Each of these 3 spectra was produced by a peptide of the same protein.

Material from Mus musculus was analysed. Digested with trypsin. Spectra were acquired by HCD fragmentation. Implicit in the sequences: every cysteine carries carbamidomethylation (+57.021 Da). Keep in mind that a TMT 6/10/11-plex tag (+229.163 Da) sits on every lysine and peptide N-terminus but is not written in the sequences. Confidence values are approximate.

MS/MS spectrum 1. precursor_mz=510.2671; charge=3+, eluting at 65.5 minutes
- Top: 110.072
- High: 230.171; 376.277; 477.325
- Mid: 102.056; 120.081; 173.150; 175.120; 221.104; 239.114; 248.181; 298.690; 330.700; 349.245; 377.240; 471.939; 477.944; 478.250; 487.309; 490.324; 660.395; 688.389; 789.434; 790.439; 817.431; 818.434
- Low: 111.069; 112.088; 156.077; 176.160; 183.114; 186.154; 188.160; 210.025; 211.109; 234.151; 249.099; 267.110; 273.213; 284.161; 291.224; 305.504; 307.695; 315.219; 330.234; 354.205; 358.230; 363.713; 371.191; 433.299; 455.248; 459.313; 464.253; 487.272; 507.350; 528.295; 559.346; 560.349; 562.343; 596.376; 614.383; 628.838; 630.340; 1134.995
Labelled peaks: {"immonium E": 102.06, "immonium H": 110.07, "immonium F": 120.08, "HT-H2O internal": 221.10, "tag ion": 230.17, "HT internal": 239.11, "EH-H2O internal": 249.10, "EH internal": 267.11, "y3-H2O++": 298.69, "y3++": 307.70, "a1": 349.25, "y1": 376.28, "b1": 377.24, "y2-H2O": 459.31, "y2": 477.33, "b2": 490.32, "b3-H3PO4": 559.35, "y3-H2O": 596.38, "y3": 614.38, "b4-H3PO4": 688.39, "b5-H3PO4": 817.43}
Assignment: FLS(+79.97)EEHTK
Certainty: 0.99

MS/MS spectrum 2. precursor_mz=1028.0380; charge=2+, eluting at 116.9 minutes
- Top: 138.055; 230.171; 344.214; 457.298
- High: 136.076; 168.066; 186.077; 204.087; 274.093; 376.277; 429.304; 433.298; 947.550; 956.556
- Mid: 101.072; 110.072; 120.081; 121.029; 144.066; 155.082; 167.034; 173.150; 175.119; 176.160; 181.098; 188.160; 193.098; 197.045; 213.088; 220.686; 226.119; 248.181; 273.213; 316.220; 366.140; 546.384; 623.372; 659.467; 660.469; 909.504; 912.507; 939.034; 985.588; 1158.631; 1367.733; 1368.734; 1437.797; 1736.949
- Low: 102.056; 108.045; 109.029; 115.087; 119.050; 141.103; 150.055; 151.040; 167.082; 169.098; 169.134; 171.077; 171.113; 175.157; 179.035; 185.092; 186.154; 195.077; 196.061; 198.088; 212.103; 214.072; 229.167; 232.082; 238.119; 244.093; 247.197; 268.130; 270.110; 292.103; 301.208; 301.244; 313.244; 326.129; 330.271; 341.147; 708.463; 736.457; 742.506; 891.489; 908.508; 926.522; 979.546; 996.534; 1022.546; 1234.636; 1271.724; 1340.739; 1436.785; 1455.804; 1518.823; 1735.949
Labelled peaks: {"immonium E": 102.06, "tag ion": 230.17, "a1": 316.22, "b1": 344.21, "y1": 376.28, "a2": 429.30, "y2": 433.30, "b2": 457.30, "y3": 546.38, "b4-H3PO4": 623.37, "y4": 659.47, "b5-H3PO4": 736.46, "y5-CH4SO": 742.51, "b7-H3PO4": 908.51, "y7-CH4SO": 985.59, "b8-H3PO4": 1022.55}
Assignment: NLPS(+79.97)LGDNEM(+15.99)LIGK
Certainty: 0.99

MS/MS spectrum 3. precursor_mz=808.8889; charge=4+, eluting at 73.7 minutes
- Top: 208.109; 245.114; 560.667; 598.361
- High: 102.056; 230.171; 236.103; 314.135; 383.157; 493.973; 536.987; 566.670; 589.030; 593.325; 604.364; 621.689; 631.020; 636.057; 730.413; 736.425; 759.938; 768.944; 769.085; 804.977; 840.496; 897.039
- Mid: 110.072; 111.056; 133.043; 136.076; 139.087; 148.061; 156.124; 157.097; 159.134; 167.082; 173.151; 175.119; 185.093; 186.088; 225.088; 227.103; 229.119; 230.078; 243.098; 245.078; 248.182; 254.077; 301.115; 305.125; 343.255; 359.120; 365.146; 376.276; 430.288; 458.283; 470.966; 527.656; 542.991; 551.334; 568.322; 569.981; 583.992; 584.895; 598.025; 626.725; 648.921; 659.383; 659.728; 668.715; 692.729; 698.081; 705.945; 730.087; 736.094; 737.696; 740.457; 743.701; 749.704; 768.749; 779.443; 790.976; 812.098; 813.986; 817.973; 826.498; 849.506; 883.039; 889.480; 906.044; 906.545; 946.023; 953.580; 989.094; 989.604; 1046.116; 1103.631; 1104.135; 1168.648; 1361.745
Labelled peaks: {"immonium E": 102.06, "immonium H": 110.07, "immonium C(cam)": 133.04, "y1": 148.06, "y2-H2O": 227.10, "tag ion": 230.17, "y2": 245.11, "AND internal": 301.12, "y3-H3PO4": 314.14, "NDE internal": 359.12, "b6+++": 470.97, "b4++": 584.90, "b9+++": 593.33, "b10+++": 631.02, "b5++": 648.92, "b11+++": 668.72, "b6++": 705.95, "b13+++": 730.41, "b7-H3PO4++": 740.46, "b14+++": 768.75, "b14+++ 13C": 769.09, "b8-H3PO4++": 804.98, "b9-H3PO4++": 840.50, "b9++": 889.48, "b10-H3PO4++": 897.04, "b10++": 946.02, "b11-H3PO4++": 953.58, "b12-H3PO4++": 989.09, "b12-H3PO4++ 13C": 989.60, "b13-H3PO4++": 1046.12, "b14-H3PO4++": 1103.63, "b14-H3PO4++ 13C": 1104.14}
Assignment: SKHKQNS(+79.97)EALIANDELDCS(+79.97)PE
Certainty: 0.99

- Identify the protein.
  Solute carrier family 7 member 14 (Slc7a14, Q8BXR1).

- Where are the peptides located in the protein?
  FLSEEHTK (443-450), NLPSLGDNEMLIGK (485-498), SKHKQNSEALIANDELDCSPE (751-771).

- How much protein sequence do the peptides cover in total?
  Out of 771 residues, 43; that is 6%.